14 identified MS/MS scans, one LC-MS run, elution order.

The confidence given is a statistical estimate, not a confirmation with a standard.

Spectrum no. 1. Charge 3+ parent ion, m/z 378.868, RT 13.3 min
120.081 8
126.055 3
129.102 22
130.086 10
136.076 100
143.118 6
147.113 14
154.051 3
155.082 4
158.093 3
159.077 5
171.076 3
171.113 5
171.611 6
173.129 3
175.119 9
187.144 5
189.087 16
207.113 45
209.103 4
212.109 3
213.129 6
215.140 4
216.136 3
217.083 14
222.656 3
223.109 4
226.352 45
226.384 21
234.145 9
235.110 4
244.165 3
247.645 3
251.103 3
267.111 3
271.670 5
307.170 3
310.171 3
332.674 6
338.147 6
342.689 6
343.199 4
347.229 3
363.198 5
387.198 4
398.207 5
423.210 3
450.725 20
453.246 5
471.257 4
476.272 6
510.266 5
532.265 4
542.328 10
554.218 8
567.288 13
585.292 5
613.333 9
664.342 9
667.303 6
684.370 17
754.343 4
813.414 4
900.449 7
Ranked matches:
- KGSPTPGFSTR, good
Formula: C49H79N15O16
Intensity explained: 12%
Backbone bonds with an ion: 5 of 10
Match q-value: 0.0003
From protein: Protein FAM83H (FAM83H, Q6ZRV2)
Matched peaks: 175.119 y1; 363.198 y3; 510.266 y4; 567.288 y5; 664.342 y6; 332.674 y6^2+; 471.257 b5; 158.093 y1-NH3; 423.210 y8-NH3^2+; 453.246 b5-H2O; 120.081 immonium F

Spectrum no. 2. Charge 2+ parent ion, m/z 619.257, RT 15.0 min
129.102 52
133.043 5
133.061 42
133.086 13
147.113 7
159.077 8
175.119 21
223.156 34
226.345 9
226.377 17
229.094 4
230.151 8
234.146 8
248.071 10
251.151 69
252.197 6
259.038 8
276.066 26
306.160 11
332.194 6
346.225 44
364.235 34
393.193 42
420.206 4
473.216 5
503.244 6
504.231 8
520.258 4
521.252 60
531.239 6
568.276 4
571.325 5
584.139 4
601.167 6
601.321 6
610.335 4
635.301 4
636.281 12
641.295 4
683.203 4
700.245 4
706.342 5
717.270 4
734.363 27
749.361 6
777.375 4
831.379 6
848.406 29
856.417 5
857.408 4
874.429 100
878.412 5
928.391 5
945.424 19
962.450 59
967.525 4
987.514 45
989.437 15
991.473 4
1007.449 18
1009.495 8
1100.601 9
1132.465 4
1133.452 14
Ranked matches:
- DC[+57.0215]NNNVQSMR, firm
Formula: C45H76N18O19S2
Intensity explained: 33%
Backbone bonds with an ion: 7 of 9
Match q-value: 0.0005
From protein: Rho guanine nucleotide exchange factor 5 (ARHGEF5, Q12774)
Matched peaks: 175.119 y1; 306.160 y2; 393.193 y3; 521.252 y4; 734.363 y6; 848.406 y7; 962.450 y8; 276.066 b2; 717.270 b6; 503.244 y4-H2O; 831.379 y7-NH3; 945.424 y8-NH3; 473.216 y8-NH3^2+; 601.167 b5-NH3; 248.071 a2; 133.043 immonium C(cam)
Likely co-fragmented peptide: HLIPAANTGESK (2+), giving 147.113 y1; 234.146 y2; 251.151 b2; 364.235 b3; 635.301 y6; 706.342 y7; 777.375 y8; 874.429 y9; 987.514 y10; 1100.601 y11

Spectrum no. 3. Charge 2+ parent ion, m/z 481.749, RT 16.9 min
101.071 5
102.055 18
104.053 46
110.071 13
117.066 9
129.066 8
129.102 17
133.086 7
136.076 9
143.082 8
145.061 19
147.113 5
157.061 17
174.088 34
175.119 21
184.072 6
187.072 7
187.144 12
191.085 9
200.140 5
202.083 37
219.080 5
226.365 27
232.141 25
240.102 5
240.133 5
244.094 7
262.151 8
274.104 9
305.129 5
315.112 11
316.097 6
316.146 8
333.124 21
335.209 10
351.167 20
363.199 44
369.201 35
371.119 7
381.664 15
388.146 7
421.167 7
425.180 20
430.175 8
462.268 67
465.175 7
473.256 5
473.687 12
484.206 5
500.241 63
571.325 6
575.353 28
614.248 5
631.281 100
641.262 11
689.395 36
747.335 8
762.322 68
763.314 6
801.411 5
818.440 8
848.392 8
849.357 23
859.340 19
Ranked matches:
- SGENLVTSR, firm
Formula: C38H67N13O16
Intensity explained: 26%
Backbone bonds with an ion: 7 of 8
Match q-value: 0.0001
From protein: Microtubule-associated serine/threonine-protein kinase 3 (MAST3, O60307)
Matched peaks: 175.119 y1; 262.151 y2; 363.199 y3; 462.268 y4; 575.353 y5; 689.395 y6; 818.440 y7; 145.061 b2; 274.104 b3; 388.146 b4; 801.411 y7-NH3; 371.119 b4-NH3; 484.206 b5-NH3; 117.066 a2; 102.055 immonium E

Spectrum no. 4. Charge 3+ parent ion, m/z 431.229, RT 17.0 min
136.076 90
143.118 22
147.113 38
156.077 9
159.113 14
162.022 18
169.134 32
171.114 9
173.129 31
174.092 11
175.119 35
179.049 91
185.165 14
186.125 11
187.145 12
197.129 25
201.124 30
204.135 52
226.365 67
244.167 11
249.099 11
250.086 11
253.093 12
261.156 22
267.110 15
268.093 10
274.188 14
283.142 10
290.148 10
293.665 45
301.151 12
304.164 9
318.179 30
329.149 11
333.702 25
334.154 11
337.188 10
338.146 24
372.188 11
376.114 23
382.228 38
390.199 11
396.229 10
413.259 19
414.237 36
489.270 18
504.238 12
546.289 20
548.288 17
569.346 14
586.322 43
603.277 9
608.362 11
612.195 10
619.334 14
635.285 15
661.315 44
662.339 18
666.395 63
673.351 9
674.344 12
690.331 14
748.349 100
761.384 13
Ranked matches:
- EHAPLASPVENK, firm
Formula: C56H90N16O19
Intensity explained: 17%
Backbone bonds with an ion: 9 of 11
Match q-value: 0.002
From protein: Zinc finger and BTB domain-containing protein 21 (ZBTB21, Q9ULJ3)
Matched peaks: 147.113 y1; 261.156 y2; 390.199 y3; 489.270 y4; 586.322 y5; 293.665 y5^2+; 673.351 y6; 267.110 b2; 338.146 b3; 548.288 b5; 372.188 y3-H2O; 249.099 b2-H2O

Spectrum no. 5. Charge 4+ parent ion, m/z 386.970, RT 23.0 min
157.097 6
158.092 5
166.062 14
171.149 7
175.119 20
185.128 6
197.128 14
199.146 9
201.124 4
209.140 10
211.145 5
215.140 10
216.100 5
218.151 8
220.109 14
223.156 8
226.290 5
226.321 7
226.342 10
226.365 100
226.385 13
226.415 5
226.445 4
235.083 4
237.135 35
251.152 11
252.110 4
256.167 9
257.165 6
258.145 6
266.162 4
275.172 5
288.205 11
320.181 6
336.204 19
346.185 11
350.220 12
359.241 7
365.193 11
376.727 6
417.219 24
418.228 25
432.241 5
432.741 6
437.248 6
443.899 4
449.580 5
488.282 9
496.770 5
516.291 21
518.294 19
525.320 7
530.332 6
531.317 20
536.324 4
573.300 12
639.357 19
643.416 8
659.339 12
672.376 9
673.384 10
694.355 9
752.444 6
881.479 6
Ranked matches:
- VVHLSQEINHLQK, firm
Formula: C68H113N21O20
Intensity explained: 17%
Backbone bonds with an ion: 8 of 12
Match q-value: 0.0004
From protein: Unconventional myosin-Vc (MYO5C, Q9NQX4)
Matched peaks: 275.172 y2; 525.320 y4; 639.357 y5; 320.181 y5^2+; 752.444 y6; 376.727 y6^2+; 881.479 y7; 449.580 y11^3+; 199.146 b2; 336.204 b3; 536.324 b5; 258.145 y2-NH3; 432.241 y7-H2O^2+; 432.741 y7-NH3^2+; 496.770 y8-NH3^2+; 171.149 a2

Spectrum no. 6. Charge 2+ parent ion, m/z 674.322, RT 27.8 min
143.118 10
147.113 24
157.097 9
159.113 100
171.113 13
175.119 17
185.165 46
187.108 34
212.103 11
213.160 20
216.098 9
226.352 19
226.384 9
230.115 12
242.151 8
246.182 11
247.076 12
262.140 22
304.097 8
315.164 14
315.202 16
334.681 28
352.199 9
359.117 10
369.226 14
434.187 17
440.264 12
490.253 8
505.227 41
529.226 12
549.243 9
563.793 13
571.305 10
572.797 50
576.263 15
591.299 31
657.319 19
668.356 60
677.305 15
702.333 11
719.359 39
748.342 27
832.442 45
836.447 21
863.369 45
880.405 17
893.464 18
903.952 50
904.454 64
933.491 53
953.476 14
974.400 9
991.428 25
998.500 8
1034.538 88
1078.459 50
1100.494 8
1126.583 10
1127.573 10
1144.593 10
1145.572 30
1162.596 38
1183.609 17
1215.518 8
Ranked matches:
- VGLSQDAQDQMR, good
Formula: C53H90N18O21S
Intensity explained: 14%
Backbone bonds with an ion: 8 of 11
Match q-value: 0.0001
From protein: Serine/threonine-protein kinase LATS1 (LATS1, O95835)
Matched peaks: 175.119 y1; 549.243 y4; 677.305 y5; 748.342 y6; 863.369 y7; 991.428 y8; 1078.459 y9; 157.097 b2; 974.400 y8-NH3
Likely co-fragmented peptide: IVAERPGTNSTGPAPMAPPR (3+), giving 213.160 b2; 369.226 y3; 440.264 y4; 571.305 y5; 668.356 y6; 836.447 y8; 893.464 y9; 1126.583 b11; 1183.609 b12

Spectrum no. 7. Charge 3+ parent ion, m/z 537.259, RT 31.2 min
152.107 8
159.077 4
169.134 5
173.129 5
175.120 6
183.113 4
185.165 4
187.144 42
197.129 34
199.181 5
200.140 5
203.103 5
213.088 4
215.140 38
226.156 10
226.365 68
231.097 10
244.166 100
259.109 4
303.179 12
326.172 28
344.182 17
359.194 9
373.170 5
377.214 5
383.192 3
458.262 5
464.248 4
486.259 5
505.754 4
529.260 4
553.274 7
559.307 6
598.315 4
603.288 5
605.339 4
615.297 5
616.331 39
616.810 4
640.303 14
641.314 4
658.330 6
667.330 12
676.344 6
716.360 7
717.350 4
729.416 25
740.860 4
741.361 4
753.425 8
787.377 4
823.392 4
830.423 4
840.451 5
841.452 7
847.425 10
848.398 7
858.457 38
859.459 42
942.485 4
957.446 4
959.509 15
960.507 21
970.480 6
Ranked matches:
- [+42.0106]-SFTTRSTFSTNYR, good
Formula: C70H104N20O24
Intensity explained: 10%
Backbone bonds with an ion: 7 of 12
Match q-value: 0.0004
From protein: Keratin, type I cytoskeletal 18 (KRT18, P05783)
Matched peaks: 175.120 y1; 553.274 y4; 640.303 y5; 787.377 y6; 616.810 y10^2+; 667.330 y11^2+; 740.860 y12^2+; 823.392 b7; 970.480 b8; 529.260 b9^2+; 957.446 y8-H2O; 658.330 y11-H2O^2+; 259.109 b2-H2O; 741.361 y12^2+ isotope
Likely co-fragmented peptide: LTELGTVDPK (2+), giving 215.140 b2; 244.166 y2; 344.182 b3; 359.194 y3; 458.262 y4; 559.307 y5; 616.331 y6; 729.416 y7; 858.457 y8; 959.509 y9

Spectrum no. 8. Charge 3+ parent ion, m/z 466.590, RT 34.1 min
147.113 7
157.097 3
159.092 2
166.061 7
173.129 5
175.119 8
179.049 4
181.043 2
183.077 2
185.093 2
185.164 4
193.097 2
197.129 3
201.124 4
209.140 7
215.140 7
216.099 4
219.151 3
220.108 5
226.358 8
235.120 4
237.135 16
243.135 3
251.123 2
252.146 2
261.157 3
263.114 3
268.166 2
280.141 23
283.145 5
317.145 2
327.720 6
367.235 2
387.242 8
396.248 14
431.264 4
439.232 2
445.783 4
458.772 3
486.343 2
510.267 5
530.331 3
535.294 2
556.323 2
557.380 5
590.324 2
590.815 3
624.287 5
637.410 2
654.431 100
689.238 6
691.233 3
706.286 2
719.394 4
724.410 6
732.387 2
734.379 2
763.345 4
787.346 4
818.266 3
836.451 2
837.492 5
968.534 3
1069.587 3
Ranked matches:
- LSQTMLGHVGLNK, good
Formula: C60H104N18O18S
Intensity explained: 13%
Backbone bonds with an ion: 9 of 12
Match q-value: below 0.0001
From protein: High affinity 3',5'-cyclic-AMP phosphodiesterase 7A (PDE7A, Q13946)
Matched peaks: 147.113 y1; 261.157 y2; 431.264 y4; 530.331 y5; 724.410 y7; 837.492 y8; 968.534 y9; 1069.587 y10; 535.294 y10^2+; 201.124 b2; 590.324 y11-H2O^2+; 590.815 y11-NH3^2+; 173.129 a2

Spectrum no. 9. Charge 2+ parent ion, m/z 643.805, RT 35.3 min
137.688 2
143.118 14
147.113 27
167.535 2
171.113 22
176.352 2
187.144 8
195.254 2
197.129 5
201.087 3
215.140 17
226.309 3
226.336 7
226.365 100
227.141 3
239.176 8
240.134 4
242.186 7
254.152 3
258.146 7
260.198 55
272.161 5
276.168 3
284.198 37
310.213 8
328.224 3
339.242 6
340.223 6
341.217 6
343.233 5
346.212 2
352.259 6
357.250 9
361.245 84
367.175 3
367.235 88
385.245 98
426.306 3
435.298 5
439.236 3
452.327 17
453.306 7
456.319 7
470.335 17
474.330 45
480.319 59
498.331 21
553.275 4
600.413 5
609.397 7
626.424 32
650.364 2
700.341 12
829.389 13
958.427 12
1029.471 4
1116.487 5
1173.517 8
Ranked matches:
- LGSAEEFNYTR, good
Formula: C56H83N15O20
Intensity explained: 12%
Backbone bonds with an ion: 9 of 10
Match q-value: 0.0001
From protein: Unconventional myosin-Vc (MYO5C, Q9NQX4)
Matched peaks: 276.168 y2; 439.236 y3; 553.275 y4; 700.341 y5; 829.389 y6; 958.427 y7; 1029.471 y8; 1116.487 y9; 1173.517 y10; 171.113 b2; 258.146 b3; 240.134 b3-H2O; 143.118 a2

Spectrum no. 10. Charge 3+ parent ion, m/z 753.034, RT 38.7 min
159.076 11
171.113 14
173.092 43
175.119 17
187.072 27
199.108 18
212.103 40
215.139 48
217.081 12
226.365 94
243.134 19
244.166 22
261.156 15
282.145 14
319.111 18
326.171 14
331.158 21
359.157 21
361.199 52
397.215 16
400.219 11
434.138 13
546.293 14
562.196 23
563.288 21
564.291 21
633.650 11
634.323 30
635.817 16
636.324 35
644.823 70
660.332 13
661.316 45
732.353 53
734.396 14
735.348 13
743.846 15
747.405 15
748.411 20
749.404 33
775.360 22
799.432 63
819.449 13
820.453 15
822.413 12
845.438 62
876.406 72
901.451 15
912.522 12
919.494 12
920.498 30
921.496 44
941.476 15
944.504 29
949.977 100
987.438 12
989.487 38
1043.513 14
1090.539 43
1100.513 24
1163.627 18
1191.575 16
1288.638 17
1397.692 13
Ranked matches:
- ATGEPGTFVC[+57.0215]TSHLPAAASASPK, good
Formula: C97H153N27O33S
Intensity explained: 20%
Backbone bonds with an ion: 8 of 22
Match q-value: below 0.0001
From protein: MICAL-like protein 2 (MICALL2, Q8IY33)
Matched peaks: 244.166 y2; 799.432 y9; 400.219 y9^2+; 912.522 y10; 1397.692 y14; 822.413 y16^2+; 901.451 y18^2+; 949.977 y19^2+; 173.092 b2; 359.157 b4; 212.103 b3-H2O

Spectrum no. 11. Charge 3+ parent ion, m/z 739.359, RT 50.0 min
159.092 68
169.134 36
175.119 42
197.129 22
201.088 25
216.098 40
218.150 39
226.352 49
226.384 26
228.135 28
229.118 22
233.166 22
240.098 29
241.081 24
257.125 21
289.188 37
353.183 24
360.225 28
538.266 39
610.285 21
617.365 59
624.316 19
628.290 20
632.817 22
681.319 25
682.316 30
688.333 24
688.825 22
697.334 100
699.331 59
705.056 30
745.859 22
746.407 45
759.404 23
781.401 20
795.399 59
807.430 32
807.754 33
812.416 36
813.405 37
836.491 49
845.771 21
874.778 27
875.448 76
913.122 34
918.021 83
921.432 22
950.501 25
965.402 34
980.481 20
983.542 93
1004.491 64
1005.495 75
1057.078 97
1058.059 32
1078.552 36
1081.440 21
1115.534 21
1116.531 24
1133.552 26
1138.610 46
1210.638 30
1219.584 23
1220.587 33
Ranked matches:
- QQLEEALNASQEEEGSLAAAK, firm
Formula: C91H150N26O38
Intensity explained: 32%
Backbone bonds with an ion: 12 of 20
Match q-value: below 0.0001
From protein: Cingulin (CGN, Q9P2M7)
Matched peaks: 218.150 y2; 289.188 y3; 360.225 y4; 617.365 y7; 746.407 y8; 875.448 y9; 1004.491 y10; 1219.584 y12; 980.481 y19^2+; 257.125 b2; 628.290 b5; 699.331 b6; 812.416 b7; 1115.534 y11-NH3; 240.098 b2-NH3; 353.183 b3-NH3; 681.319 b6-H2O; 1005.495 y10 isotope; 1116.531 y11-NH3 isotope; 1220.587 y12 isotope

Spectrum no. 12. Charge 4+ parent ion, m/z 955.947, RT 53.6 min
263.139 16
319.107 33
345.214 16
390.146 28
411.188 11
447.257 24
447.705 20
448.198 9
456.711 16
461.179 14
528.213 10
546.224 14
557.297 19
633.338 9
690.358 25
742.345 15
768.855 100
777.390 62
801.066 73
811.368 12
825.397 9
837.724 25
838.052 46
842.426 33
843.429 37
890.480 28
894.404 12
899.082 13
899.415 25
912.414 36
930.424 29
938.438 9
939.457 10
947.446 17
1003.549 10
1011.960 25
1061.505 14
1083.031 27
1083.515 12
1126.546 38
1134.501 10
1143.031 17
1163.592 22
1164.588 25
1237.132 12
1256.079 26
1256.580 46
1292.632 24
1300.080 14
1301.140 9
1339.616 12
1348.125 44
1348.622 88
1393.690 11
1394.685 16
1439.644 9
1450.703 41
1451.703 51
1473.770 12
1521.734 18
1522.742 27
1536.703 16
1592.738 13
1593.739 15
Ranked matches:
- MPESTPVSTPVPSPEYVTTEVHTHDMEPSTPDTPK, good
Formula: C165H254N40O60S2
Intensity explained: 43%
Backbone bonds with an ion: 11 of 34
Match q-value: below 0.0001
From protein: SUN domain-containing ossification factor (SUCO, Q9UBS9)
Matched peaks: 345.214 y3; 557.297 y5; 842.426 y8; 1011.960 y18^2+; 1061.505 y19^2+; 1143.031 y20^2+; 1256.079 y22^2+; 837.724 y22^3+; 1348.125 y24^2+; 899.082 y24^3+; 546.224 b5; 742.345 b7; 930.424 b9; 1126.546 b11; 1536.703 b15; 825.397 y8-NH3; 1134.501 y20-NH3^2+; 1339.616 y24-NH3^2+; 528.213 b5-H2O; 811.368 b8-H2O; 912.414 b9-H2O; 1292.632 b13-H2O; 411.188 internal PSPE; 838.052 y22^3+ isotope; 899.415 y24^3+ isotope; 1256.580 y22^2+ isotope; 1348.622 y24^2+ isotope

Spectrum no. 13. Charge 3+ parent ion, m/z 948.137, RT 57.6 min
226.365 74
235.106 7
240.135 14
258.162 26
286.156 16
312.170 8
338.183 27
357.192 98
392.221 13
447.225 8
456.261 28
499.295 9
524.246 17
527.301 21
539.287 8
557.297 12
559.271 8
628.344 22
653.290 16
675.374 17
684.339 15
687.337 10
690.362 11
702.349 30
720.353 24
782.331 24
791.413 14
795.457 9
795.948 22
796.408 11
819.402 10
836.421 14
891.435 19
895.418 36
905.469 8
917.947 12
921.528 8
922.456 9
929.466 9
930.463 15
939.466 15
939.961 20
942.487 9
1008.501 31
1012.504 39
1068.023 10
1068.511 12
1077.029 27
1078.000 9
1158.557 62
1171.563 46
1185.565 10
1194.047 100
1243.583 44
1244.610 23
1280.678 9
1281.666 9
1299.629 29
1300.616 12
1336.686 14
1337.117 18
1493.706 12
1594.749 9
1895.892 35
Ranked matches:
- GIWVAYEKPGFTGHQYLLEEGEYR, firm
Formula: C133H188N32O38
Intensity explained: 55%
Backbone bonds with an ion: 17 of 23
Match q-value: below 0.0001
From protein: Beta/gamma crystallin domain-containing protein 1 (CRYBG1, Q9Y4K1)
Matched peaks: 338.183 y2; 524.246 y4; 653.290 y5; 782.331 y6; 895.418 y7; 1008.501 y8; 1171.563 y9; 1299.629 y10; 1493.706 y12; 1594.749 y13; 1895.892 y16; 1012.504 y17^2+; 1077.029 y18^2+; 1158.557 y19^2+; 891.435 y22^3+; 357.192 b3; 456.261 b4; 527.301 b5; 690.362 b6; 819.402 b7; 836.421 b15^2+; 917.947 b16^2+; 1068.023 y18-H2O^2+; 1068.511 y18-NH3^2+; 1185.565 y20-NH3^2+; 930.463 b8-NH3; 1244.610 b22-NH3^2+; 791.413 a7; 235.106 internal AY; 258.162 internal WV-CO; 286.156 internal WV

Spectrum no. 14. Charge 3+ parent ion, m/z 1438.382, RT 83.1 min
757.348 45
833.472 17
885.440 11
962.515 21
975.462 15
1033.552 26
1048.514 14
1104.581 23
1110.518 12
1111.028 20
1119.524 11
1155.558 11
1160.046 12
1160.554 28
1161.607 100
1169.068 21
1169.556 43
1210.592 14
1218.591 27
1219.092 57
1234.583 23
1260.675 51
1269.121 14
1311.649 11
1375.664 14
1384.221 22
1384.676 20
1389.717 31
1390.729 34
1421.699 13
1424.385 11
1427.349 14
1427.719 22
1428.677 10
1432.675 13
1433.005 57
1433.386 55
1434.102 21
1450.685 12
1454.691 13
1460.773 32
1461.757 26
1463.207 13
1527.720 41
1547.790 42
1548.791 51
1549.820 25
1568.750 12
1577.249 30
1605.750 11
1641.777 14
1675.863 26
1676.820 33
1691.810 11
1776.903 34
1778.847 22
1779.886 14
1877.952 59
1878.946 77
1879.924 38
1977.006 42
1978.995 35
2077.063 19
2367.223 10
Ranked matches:
- NREELDKYWSQQIEESTTVVTTQSAEVGAAETTLTELR, good
Formula: C183H294N50O70
Intensity explained: 61%
Backbone bonds with an ion: 18 of 37
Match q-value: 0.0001
From protein: Keratin, type I cytoskeletal 18 (KRT18, P05783)
Matched peaks: 833.472 y7; 962.515 y8; 1033.552 y9; 1104.581 y10; 1161.607 y11; 1260.675 y12; 1389.717 y13; 1460.773 y14; 1547.790 y15; 1675.863 y16; 1776.903 y17; 1877.952 y18; 1977.006 y19; 757.348 b6; 885.440 b7; 1048.514 b8; 1234.583 b9; 1119.524 b18^2+; 1169.068 b19^2+; 1218.591 b20^2+; 1269.121 b21^2+; 1110.518 b18-H2O^2+; 1160.046 b19-H2O^2+; 1160.554 b19-NH3^2+; 1432.675 precursor-NH3^3+; 1111.028 b18-H2O^2+ isotope; 1219.092 b20^2+ isotope; 1390.729 y13 isotope; 1433.005 precursor-NH3^3+ isotope; 1548.791 y15 isotope; 1878.946 y18 isotope

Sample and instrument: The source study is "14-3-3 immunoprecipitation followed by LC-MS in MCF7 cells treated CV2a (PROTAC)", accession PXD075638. Organism(s): Homo sapiens. Pan-14-3-3 antibody immunoprecipitation from 1 mg lysate on protein A/G magnetic beads, on-bead trypsin digestion, C18 desalting; nanoLC C18 50 cm, 68 min gradient, Orbitrap Exploris 480, DDA HCD positive mode. The sample: strain: MCF7; material: cells; extract: pan-14-3-3 immunoprecipitation. The protein sample was treated with trypsin for digestion. Acquisition details: instrument Orbitrap Exploris 480, fragmentation HCD.